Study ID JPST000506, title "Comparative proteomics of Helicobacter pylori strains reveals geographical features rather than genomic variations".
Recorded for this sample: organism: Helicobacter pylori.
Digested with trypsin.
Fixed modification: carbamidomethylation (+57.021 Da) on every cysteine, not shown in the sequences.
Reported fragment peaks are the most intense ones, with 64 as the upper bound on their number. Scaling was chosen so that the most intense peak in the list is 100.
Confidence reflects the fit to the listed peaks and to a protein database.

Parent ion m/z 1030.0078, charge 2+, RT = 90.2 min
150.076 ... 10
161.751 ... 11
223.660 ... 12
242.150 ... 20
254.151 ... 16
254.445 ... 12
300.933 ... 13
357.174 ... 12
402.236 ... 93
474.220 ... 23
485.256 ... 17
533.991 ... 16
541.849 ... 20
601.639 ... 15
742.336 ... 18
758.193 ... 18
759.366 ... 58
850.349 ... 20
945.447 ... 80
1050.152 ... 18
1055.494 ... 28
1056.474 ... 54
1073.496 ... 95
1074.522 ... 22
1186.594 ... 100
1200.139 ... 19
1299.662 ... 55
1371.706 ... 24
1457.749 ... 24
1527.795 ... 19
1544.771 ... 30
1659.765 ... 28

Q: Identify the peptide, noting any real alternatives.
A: GTIQDSSALIQWENNPSAK (0.99)

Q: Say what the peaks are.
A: [(1186.594, "y10"), (1073.496, "y9"), (402.236, "y4"), (945.447, "y8"), (759.366, "y7"), (1299.662, "y11"), (1056.474, "y9-NH3"), (1544.771, "y14"), (1659.765, "y15"), (1055.494, "y9-H2O"), (1457.749, "y13"), (242.150, "int. IQ"), (742.336, "b8-H2O"), (254.151, "b3-H2O")]

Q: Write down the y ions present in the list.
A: y4, y7, y8, y9, y10, y11, y13, y14 and y15.